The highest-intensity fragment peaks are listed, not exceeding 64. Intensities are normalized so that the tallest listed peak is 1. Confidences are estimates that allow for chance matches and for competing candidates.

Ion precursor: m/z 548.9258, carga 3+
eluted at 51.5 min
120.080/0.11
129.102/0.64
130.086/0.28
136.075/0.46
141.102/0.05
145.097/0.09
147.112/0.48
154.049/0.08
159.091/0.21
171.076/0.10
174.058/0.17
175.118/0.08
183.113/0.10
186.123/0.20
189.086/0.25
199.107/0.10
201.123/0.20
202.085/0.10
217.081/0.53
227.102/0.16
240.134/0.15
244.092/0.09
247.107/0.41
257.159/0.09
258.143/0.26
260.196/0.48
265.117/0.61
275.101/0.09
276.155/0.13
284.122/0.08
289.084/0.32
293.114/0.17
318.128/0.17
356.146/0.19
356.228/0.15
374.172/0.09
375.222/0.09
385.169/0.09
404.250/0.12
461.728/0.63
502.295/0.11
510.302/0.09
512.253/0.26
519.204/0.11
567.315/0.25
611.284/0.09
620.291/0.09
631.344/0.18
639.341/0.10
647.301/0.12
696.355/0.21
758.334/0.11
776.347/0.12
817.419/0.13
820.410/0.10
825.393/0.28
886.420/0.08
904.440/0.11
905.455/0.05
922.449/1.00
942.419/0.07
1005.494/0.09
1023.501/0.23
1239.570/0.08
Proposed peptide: EYISETPEEYKEK (99%)
Theoretical neutral mass: 1643.7566 Da; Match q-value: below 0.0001
What each peak is:
y1-H2O: 129.10
y1-NH3: 130.09
imm. Y: 136.08
y1: 147.11
int IS-H2O: 183.11
int SE-CO: 189.09
int TP: 199.11
int IS: 201.12
int SE: 217.08
int PE: 227.10
y2-H2O: 258.14
a2: 265.12
b2-H2O: 275.10
y2: 276.16
b2: 293.11
int SET: 318.13
int PEE: 356.15
y3: 404.25
y7^2+: 461.73
y8^2+: 512.25
int PEEY: 519.20
y4: 567.32
y10-H2O^2+: 611.28
y10^2+: 620.29
int PEEYK: 647.30
y5: 696.36
int PEEYKE: 776.35
y6: 825.39
y7-H2O: 904.44
y7: 922.45
y8-H2O: 1005.49
y8: 1023.50
y10: 1239.57

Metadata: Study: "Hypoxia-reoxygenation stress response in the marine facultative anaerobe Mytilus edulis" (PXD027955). The specimen is from Mytilus edulis. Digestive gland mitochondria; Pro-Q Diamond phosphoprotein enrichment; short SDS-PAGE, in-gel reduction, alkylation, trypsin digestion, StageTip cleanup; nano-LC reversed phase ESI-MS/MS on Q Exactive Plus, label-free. Recorded for this sample: material: digestive gland mitochondria; extract: phosphoprotein enrichment; treatment: hypoxia-reoxygenation (10 min anoxia, 15 min reoxygenation). Digestion protease: trypsin.